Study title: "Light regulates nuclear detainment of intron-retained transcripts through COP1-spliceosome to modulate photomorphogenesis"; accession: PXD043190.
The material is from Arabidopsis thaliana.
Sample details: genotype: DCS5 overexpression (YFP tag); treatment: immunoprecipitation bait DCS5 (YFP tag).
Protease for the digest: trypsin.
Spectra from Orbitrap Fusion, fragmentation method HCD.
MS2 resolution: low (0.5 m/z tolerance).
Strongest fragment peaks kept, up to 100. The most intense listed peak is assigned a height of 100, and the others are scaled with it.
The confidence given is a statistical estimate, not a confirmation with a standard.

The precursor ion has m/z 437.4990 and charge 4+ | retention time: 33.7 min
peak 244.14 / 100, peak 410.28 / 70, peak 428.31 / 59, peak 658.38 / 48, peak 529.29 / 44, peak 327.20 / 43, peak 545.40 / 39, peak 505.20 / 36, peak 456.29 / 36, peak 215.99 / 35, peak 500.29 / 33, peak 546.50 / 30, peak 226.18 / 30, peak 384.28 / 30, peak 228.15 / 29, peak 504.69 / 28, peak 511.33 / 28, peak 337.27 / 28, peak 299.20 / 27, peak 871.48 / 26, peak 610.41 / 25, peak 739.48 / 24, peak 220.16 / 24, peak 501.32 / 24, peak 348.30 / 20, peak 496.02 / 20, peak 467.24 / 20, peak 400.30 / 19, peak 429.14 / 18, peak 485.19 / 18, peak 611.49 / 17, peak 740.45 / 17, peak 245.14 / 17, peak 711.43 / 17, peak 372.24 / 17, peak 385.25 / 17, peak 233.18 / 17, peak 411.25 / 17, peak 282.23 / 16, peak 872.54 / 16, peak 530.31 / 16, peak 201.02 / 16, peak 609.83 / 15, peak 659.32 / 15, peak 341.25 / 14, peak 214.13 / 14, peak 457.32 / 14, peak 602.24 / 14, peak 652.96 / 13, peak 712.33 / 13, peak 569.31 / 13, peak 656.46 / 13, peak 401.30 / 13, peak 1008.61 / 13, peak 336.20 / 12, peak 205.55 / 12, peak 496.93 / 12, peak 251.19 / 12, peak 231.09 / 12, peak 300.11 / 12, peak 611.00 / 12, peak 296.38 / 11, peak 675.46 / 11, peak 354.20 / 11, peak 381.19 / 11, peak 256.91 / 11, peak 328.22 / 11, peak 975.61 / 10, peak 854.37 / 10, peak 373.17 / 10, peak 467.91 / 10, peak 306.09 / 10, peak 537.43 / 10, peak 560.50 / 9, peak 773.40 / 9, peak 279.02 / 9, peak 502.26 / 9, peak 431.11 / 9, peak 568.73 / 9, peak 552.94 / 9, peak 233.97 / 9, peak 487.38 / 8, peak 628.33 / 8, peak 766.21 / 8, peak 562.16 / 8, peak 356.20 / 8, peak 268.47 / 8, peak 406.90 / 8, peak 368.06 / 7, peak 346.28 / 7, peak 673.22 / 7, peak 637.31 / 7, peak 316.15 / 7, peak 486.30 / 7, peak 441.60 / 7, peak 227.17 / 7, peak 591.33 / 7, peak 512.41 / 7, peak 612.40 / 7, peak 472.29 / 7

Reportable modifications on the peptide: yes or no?
No, there is none to report.

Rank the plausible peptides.
RGITTPLHGWQGAKPK
Est. probability: 99%

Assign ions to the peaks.
214.13: b2, 226.18: y2-H2O, 244.14: y2, 299.20: a3, 327.20: b3, 354.20: y3-H2O, 372.24: y3, 400.30: a4, 406.90: y11(3+), 410.28: b4-H2O, 428.31: b4, 429.14: b4 isotope, 467.24: b9(2+), 500.29: y5, 505.20: y9(2+), 529.29: b5, 530.31: b5 isotope, 560.50: b10(2+), 609.83: y11(2+), 628.33: y6, 652.96: b12(2+), 739.48: b7, 871.48: y8, 872.54: y8 isotope, 1008.61: y9

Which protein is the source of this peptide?
E3 ubiquitin-protein ligase KEG (KEG, Q9FY48), residues 876 to 891; number of other genes with the same peptide: 3.

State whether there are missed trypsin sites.
Yes; the enzyme missed 1, after R1.

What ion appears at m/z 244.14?
The ion observed at m/z 244.14 is y2. It represents the last 2 residues (PK), charge 1+.

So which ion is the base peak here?
m/z 244.14 represents y2, namely the last 2 residues (PK), charge 1+.